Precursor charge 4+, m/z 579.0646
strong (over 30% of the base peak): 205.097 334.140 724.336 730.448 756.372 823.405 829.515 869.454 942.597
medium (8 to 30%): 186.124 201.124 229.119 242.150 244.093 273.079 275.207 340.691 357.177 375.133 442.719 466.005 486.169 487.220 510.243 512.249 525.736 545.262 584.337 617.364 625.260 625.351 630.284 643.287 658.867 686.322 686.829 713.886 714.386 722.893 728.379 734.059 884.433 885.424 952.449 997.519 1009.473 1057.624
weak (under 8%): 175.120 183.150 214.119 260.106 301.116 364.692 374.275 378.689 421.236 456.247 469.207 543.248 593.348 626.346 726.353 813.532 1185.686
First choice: IPREEMLQMQDIVLNEVKK (confidence 99%)
PTMs: none
Molecular formula: C100H173N27O31S2
Calculated monoisotopic mass: 2312.2232 Da
Matched peaks:
175.12  b3-H2O^2+
183.15  a2
201.12  internal DI-CO
229.12  internal DI
242.15  internal LQ
244.09  internal QD
260.11  internal QM
275.21  y2
357.18  internal QDI
374.28  y3
375.13  internal MQD
378.69  b6^2+
456.25  internal QDIV
512.25  internal PREE
584.34  y10-H2O^2+
593.35  y10^2+
617.36  y5
643.29  internal PREEM
658.87  y11^2+
686.32  b11^2+
686.83  b11^2+ isotope
713.89  y12-H2O^2+
714.39  y12-NH3^2+
722.89  y12^2+
728.38  a6
730.45  y6
734.06  y18^3+
756.37  b6
829.52  y7
869.45  b7
942.60  y8
997.52  b8
1057.62  y9
1185.69  y10

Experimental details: This one is from Homo sapiens. Recorded for this sample: treatment: SP1 motif DNA; method: label-free; digestion: trypsin and LysC. The peptides come from proteins digested with trypsin. The method of fragmentation was HCD.